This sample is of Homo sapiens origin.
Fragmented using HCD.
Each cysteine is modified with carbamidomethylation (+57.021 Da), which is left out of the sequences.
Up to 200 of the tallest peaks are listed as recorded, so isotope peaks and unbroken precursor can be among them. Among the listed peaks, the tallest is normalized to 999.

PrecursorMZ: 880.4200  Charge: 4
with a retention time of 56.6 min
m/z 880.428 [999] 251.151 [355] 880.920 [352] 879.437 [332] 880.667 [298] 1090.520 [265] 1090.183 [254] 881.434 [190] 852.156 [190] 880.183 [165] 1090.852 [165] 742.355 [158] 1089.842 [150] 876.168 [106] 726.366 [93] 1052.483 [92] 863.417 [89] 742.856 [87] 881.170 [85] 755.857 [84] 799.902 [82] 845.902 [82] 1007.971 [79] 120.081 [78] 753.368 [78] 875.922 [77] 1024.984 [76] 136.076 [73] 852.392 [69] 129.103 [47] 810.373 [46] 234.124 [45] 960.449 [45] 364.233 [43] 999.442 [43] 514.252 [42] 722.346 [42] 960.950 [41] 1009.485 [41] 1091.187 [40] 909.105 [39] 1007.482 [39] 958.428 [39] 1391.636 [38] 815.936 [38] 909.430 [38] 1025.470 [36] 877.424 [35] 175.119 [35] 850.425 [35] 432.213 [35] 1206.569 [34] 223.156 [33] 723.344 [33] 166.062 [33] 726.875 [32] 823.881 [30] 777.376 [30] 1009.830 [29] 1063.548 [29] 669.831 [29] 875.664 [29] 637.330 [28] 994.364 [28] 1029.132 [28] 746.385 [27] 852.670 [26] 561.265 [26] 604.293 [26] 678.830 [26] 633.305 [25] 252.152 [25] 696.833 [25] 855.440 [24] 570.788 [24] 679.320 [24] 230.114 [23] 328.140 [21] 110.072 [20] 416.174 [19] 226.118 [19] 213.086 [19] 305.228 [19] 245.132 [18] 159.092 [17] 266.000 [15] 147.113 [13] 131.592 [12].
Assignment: LHLENDAPHLESLETQADLGQDLDSSKEQER isolated at M+1 55%; else LHLENDAPHLESLETQ(+0.98)ADLGQDLDSSKEQER 30%
Source protein: Proteoglycan 3 (PRG3, Q9Y2Y8)
Measured neutral mass: 3517.651 Da (M+1 peak)
Assigned peaks (first sequence): 251.15 -> b2, 1090.52 -> y29+++ iso2, 1090.18 -> y29+++ iso1, 1090.85 -> y29+++ iso3, 1089.84 -> y29+++, 876.17 -> precursor-NH3++++ iso1, 726.37 -> b13-H2O++, 863.42 -> y7, 799.90 -> b14++, 845.90 -> y15++, 875.92 -> precursor-NH3++++, 1024.98 -> y18++, 810.37 -> y14++, 960.45 -> y17++, 364.23 -> b3, 514.25 -> b9++, 722.35 -> b6, 960.95 -> y17++ iso1, 1009.49 -> b9-H2O, 909.11 -> y24+++, 1007.48 -> b18++, 1391.64 -> y12, 175.12 -> y1, 850.43 -> b15++, 432.21 -> y3, 1206.57 -> y10, 223.16 -> a2, 723.34 -> b6 iso1, 726.88 -> b13-H2O++ iso1, 669.83 -> b12-H2O++, 875.66 -> precursor-H2O++++, 561.27 -> y4, 678.83 -> b12++, 252.15 -> b2 iso1, 570.79 -> b10++, 230.11 -> TQ internal, 110.07 -> imm. H